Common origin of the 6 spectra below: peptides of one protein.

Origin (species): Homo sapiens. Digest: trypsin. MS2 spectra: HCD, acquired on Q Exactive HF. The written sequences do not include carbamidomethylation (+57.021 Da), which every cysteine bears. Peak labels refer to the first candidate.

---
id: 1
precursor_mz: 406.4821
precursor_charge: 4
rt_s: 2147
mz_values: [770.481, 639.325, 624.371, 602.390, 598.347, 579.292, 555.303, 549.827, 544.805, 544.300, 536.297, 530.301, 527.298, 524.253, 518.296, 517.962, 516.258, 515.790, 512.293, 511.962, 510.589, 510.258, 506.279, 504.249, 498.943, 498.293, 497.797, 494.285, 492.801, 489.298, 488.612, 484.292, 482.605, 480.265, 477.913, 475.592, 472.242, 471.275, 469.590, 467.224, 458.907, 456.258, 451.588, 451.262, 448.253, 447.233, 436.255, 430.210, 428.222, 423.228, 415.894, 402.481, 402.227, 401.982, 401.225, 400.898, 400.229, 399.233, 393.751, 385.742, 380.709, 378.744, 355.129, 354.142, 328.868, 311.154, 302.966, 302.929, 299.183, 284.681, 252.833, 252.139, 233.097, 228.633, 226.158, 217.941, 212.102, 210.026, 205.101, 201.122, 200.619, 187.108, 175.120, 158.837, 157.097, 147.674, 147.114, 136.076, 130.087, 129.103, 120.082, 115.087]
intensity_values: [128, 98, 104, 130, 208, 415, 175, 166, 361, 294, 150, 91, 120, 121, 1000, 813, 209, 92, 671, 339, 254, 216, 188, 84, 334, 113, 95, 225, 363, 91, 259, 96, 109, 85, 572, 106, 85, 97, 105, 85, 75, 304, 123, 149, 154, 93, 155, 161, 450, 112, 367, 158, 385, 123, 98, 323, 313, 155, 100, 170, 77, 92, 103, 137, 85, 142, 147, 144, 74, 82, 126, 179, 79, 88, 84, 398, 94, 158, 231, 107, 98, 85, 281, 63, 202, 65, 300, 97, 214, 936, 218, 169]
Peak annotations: 147.11 is y1 +K | 378.74 is y6++ | 252.83 is y6+++ | 436.26 is y7++ +D | 492.80 is y8++ +I | 328.87 is y8+++ | 549.83 is y9++ +N | 598.35 is y10++ +P | 399.23 is y10+++ | 494.29 is y12+++ +RE | 517.96 is y13+++ +A | 299.18 is b3 +AAR | 428.22 is b4 +E | 639.33 is b6 +PN | 129.10 is y1-H2O | 130.09 is y1-NH3 | 484.29 is y8-NH3++ | 311.15 is b6-H2O++ | 115.09 is a2 | 400.23 is a4 | 401.98 is precursor-H2O++++ | 402.23 is precursor-NH3++++ | 402.48 is precursor-NH3++++ isotope | 518.30 is y13+++ isotope
Leading candidate: AAREPNIDRSRLPK (confidence 99%)

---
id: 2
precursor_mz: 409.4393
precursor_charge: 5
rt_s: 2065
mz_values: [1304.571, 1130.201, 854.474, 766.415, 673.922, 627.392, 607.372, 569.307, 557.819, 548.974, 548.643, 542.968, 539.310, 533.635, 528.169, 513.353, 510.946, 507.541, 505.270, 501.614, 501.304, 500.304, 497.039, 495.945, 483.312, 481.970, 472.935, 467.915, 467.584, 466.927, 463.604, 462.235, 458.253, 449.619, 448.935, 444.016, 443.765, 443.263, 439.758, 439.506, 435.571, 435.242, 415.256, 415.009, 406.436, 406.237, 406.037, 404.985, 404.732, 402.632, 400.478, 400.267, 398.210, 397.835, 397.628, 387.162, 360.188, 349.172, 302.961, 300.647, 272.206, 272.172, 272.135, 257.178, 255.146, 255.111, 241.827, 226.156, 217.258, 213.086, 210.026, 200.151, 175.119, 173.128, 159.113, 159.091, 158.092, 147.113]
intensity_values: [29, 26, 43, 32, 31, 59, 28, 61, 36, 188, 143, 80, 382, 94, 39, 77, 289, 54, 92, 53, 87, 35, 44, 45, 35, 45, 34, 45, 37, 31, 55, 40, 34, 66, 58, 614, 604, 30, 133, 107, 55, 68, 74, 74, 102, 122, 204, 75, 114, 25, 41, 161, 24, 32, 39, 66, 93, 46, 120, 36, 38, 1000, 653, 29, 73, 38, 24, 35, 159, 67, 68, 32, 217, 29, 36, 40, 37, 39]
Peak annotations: 175.12 is y1 +R | 272.17 is y2 +P | 400.27 is y3 +K | 513.35 is y4 +L | 257.18 is y4++ | 627.39 is y5 +N | 483.31 is y8++ +PKL | 673.92 is y11++ +PQR | 449.62 is y11+++ | 481.97 is y12+++ +P | 272.14 is b2 +RD | 387.16 is b3 +D | 300.65 is b5++ +RG | 349.17 is b6++ +P | 360.19 is b9+++ +PQR | 435.24 is b11+++ +PK | 472.94 is b12+++ +L | 510.95 is b13+++ +N | 548.64 is b14+++ +L | 158.09 is y1-NH3 | 255.15 is y2-NH3 | 255.11 is b2-NH3 | 406.04 is precursor-NH3^5 | 226.16 is int. PK | 607.37 is int. PQRPK | 406.24 is precursor-NH3^5 isotope | 406.44 is precursor-NH3^5 2nd isotope | 548.97 is b14+++ isotope
Leading candidate: RDDRGPPQRPKLNLKPR (confidence 99%)

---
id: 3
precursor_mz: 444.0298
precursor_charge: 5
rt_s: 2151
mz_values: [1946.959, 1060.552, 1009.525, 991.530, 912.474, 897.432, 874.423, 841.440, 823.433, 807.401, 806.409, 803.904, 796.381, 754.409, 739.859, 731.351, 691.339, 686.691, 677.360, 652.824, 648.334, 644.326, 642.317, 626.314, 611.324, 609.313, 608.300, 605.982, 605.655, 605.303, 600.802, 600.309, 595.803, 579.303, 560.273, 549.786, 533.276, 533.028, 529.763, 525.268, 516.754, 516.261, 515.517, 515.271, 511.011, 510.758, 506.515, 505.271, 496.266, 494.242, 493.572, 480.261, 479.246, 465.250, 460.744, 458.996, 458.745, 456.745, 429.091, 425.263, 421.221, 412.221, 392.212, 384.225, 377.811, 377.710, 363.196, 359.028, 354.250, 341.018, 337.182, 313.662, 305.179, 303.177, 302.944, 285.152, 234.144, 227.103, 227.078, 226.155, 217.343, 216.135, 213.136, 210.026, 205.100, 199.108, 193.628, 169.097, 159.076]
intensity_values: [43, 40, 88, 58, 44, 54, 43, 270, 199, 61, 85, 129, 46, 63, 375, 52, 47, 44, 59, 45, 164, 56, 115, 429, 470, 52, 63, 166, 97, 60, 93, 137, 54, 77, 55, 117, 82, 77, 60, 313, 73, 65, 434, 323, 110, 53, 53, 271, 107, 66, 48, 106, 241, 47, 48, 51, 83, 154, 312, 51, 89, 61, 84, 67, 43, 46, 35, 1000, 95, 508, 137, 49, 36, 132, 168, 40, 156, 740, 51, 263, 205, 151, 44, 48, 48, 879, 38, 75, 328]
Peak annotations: 234.14 is y2 +SK | 305.18 is y3 +A | 392.21 is y4 +S | 479.25 is y5 +S | 626.31 is y6 +F | 313.66 is y6++ | 754.41 is y7 +K | 377.71 is y7++ | 841.44 is y8 +S | 421.22 is y8++ | 912.47 is y9 +A | 456.75 is y9++ | 1009.53 is y10 +P | 505.27 is y10++ | 337.18 is y10+++ | 691.34 is y13++ +EEN | 739.86 is y14++ +P | 493.57 is y14+++ | 803.90 is y15++ +K | 611.32 is y17+++ +PK | 686.69 is y19+++ +PE | 159.08 is b2 +SA | 652.82 is b12++ | 216.14 is y2-H2O | 608.30 is y6-H2O | 823.43 is y8-H2O | 412.22 is y8-H2O++ | 991.53 is y10-H2O | 496.27 is y10-H2O++ | 731.35 is y14-NH3++ | 644.33 is b12-NH3++ | 354.25 is int. PKK | 384.23 is int. PASK
Leading candidate: SAPEPKKPEENPASKFSSASK (confidence 99%)

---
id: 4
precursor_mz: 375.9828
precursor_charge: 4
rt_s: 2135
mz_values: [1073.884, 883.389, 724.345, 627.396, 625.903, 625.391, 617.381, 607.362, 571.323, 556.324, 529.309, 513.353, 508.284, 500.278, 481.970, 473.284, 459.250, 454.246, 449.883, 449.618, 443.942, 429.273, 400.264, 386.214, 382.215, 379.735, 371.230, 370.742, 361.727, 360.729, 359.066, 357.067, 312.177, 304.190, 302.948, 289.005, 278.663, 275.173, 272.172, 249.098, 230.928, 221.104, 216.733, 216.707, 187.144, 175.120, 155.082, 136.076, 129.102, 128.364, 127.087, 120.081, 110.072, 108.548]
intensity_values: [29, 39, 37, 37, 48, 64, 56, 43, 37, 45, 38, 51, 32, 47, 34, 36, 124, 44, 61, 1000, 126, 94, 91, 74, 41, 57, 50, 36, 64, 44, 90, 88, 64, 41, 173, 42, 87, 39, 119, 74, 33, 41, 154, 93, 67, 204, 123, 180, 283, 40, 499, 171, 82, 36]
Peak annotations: 175.12 is y1 +R | 272.17 is y2 +P | 400.26 is y3 +K | 513.35 is y4 +L | 627.40 is y5 +N | 370.74 is y6++ +L | 625.39 is y10++ | 449.62 is y11+++ +P | 481.97 is y12+++ +P | 361.73 is y12++++ | 155.08 is b2 +GP | 127.09 is a2
Leading candidate: GPPQRPKLNLKPR (confidence 99%)

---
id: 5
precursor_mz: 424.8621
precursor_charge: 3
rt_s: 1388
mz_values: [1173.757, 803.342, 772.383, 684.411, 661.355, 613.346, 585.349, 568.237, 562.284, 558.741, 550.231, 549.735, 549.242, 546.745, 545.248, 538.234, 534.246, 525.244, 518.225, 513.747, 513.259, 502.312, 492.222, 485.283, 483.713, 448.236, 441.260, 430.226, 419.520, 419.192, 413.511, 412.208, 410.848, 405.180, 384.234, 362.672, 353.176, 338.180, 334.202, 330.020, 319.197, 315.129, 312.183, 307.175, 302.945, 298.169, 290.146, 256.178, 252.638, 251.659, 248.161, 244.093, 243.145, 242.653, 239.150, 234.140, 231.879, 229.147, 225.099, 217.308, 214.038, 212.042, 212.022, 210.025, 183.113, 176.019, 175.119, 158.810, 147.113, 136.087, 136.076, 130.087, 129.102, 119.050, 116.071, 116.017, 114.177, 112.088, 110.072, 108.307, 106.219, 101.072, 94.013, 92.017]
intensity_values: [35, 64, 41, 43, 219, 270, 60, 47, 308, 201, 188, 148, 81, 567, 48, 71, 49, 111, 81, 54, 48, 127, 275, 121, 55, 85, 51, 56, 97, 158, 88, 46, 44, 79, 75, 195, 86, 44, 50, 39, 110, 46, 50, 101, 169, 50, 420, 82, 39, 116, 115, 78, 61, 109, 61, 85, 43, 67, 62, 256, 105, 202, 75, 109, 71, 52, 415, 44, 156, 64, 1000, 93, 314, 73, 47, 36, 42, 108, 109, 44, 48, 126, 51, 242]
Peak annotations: 175.12 is y1 +R | 290.15 is y2 +D | 568.24 is y4 +YD | 362.67 is y5++ +R | 549.24 is b5 | 353.18 is b6++ +R | 492.22 is b8++ +YD | 549.74 is b9++ +D | 550.23 is y4-H2O | 546.75 is y9-NH3++ | 419.19 is precursor-NH3+++ | 112.09 is Imm-R-NH3 | 136.08 is Imm-Y
Leading candidate: YGGRDRYDDR (confidence 98%)
Further peaks fit a co-eluting peptide: VRQTQVNEATK (3+), giving 147.11 is y1 | 248.16 is y2 | 256.18 is b2 | 319.20 is y3 | 384.23 is b3 | 485.28 is b4 | 562.28 is y5 | 613.35 is b5 | 661.36 is y6

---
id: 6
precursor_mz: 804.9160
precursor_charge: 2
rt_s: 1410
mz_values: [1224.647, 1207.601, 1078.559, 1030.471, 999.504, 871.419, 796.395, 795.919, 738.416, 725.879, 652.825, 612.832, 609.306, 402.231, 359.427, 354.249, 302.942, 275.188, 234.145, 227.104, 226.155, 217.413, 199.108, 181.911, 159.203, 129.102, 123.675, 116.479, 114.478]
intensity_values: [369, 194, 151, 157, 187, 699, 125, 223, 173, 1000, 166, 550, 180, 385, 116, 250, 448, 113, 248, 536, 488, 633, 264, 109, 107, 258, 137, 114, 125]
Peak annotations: 234.15 is y2 +SK | 402.23 is y4 +PA | 871.42 is y8 | 999.50 is y9 +K | 1224.65 is y11 +PK | 612.83 is y11++ | 725.88 is y13++ +PE | 738.42 is b7 | 1207.60 is b11 | 652.83 is b12++ +P | 129.10 is y1-H2O | 795.92 is precursor-H2O++ | 796.40 is precursor-NH3++ | 199.11 is int. PE-CO | 226.16 is int. PK | 227.10 is int. PE | 354.25 is int. PKK
Leading candidate: SAPEPKKPEENPASK (confidence 99%)

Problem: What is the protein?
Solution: Eukaryotic translation initiation factor 4B (EIF4B, P23588).

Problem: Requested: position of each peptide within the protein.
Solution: AAREPNIDRSRLPK (79-92), YGGRDRYDDR (252-261), RDDRGPPQRPKLNLKPR (323-339), GPPQRPKLNLKPR (327-339), SAPEPKKPEENPASK (572-586), SAPEPKKPEENPASKFSSASK (572-592).

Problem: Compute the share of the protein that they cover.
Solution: 62 of 611 residues (10%).